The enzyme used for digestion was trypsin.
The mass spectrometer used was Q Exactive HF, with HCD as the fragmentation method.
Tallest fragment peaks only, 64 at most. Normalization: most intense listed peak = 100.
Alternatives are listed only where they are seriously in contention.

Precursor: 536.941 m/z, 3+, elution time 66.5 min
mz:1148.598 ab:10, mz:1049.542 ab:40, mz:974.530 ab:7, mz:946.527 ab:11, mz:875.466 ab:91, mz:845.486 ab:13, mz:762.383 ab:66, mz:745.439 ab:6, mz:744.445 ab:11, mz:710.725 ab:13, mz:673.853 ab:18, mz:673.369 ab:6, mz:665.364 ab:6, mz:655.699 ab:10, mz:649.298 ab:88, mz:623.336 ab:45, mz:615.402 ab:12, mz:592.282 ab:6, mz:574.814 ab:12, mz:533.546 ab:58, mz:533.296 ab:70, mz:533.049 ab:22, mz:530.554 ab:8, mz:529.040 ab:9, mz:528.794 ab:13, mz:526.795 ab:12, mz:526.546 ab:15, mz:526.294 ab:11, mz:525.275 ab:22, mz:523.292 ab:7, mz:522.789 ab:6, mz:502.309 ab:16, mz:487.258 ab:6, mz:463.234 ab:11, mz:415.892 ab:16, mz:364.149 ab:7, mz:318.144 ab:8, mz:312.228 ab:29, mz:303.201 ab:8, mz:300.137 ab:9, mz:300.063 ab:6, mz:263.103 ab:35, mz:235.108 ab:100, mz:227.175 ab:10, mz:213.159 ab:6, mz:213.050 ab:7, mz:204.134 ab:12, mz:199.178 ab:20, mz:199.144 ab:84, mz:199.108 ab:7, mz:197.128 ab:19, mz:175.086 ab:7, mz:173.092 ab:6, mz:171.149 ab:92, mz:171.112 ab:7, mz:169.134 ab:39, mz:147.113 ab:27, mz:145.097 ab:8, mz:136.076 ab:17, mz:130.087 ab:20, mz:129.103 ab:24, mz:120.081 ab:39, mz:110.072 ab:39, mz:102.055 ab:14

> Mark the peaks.
147.113 → y1+
145.097 → y3++
502.309 → y5+
615.402 → y6+
744.445 → y7+
845.486 → y8+
946.527 → y9+
1049.542 → y10+
525.275 → y10++
1148.598 → y11+
574.814 → y11++
623.336 → y12++
415.892 → y12+++
673.853 → y13++
263.103 → b2+
364.149 → b3+
129.103 → y1-H2O+
130.087 → y1-NH3+
235.108 → a2+
300.137 → internal PVC
102.055 → imm. E
120.081 → imm. F

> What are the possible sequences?
DFTPVCTTELGRAAK (confidence 99%)
Probably co-isolated: VVLLGEGCVGK, charge 2, m/z 537.31; its peaks: b2+ 199.144, y2+ 204.134, y3+ 303.201, b3+ 312.228, y5+ 463.234, y7+ 649.298, y8+ 762.383, y9+ 875.466, y10+ 974.530